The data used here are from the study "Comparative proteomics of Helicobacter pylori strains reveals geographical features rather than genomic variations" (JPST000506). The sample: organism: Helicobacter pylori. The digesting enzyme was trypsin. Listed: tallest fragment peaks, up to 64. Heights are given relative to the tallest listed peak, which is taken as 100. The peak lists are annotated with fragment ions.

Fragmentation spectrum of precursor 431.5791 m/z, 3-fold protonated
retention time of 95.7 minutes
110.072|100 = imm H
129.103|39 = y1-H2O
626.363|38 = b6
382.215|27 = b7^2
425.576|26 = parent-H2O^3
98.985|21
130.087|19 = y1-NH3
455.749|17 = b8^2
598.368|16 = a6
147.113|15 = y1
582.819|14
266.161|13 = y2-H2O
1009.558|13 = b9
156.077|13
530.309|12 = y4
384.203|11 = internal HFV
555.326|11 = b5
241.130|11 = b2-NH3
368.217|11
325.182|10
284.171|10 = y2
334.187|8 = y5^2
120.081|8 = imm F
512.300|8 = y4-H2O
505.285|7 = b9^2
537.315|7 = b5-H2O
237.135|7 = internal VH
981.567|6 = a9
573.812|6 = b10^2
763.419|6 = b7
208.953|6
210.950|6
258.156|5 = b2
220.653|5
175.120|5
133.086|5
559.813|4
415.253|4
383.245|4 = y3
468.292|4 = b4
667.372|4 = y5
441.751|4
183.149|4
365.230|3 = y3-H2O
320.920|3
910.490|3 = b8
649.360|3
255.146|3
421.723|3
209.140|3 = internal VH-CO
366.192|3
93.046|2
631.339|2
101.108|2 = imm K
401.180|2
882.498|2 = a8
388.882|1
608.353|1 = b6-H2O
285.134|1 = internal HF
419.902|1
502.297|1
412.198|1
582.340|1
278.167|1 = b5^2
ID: TRPLSAHFVHK, near certain
PTMs: none | Intensity explained: 77% | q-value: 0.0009 | Precursor neutral mass: 1291.715 Da | Residues whose order the peaks leave open: T1-R2, P3-L4